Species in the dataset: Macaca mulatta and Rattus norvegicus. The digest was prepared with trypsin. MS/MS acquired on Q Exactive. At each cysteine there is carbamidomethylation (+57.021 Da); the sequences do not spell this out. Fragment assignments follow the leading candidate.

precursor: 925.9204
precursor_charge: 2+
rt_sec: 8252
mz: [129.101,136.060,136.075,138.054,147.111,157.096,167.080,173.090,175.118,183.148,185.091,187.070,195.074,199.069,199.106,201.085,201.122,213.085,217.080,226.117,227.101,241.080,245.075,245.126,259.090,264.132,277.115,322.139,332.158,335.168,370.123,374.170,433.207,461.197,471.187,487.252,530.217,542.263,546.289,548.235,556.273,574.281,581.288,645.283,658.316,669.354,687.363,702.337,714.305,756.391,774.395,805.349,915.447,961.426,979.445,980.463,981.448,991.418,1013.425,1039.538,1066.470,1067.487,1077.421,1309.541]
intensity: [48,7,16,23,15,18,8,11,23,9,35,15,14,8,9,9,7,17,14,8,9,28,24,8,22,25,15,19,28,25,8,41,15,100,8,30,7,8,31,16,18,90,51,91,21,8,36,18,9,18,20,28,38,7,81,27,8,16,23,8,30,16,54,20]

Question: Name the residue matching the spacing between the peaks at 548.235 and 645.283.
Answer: Gap of 97.048 observed, consistent with residue mass 97.053 for proline (P).

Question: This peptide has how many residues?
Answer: A total of 17 residues.

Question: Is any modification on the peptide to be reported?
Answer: Yes, this peptide has phosphorylation on S11 and oxidation on M15.

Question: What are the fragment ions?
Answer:
  322.139 y3
  548.235 y5
  645.283 y6
  1077.421 y10
  185.091 b2
  332.158 b3
  461.197 b4
  574.281 b5
  687.363 b6
  774.395 b7
  1039.538 b10
  530.217 y5-H2O
  581.288 y6-CH4SO
  714.305 y7-H3PO4
  979.445 y10-H3PO4
  1013.425 y10-CH4SO
  1066.470 y11-H3PO4
  167.080 b2-H2O
  556.273 b5-H2O
  669.354 b6-H2O
  756.391 b7-H2O
  157.096 a2
  433.207 a4
  546.289 a5
  199.106 int(PE-CO)
  201.122 int(IS)
  227.101 int(PE)
  245.126 int(PF)
  277.115 int(FE)
  374.170 int(PFE)
  471.187 int(PPEM[Oxidation])
  487.252 int(PFEI)

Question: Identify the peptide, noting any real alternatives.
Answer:
1. SPFEIISPPAS[Phospho]PPEM[Oxidation]VG [very strong]

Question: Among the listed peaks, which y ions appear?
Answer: y3, y5, y6 and y10.

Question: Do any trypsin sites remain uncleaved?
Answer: No, none.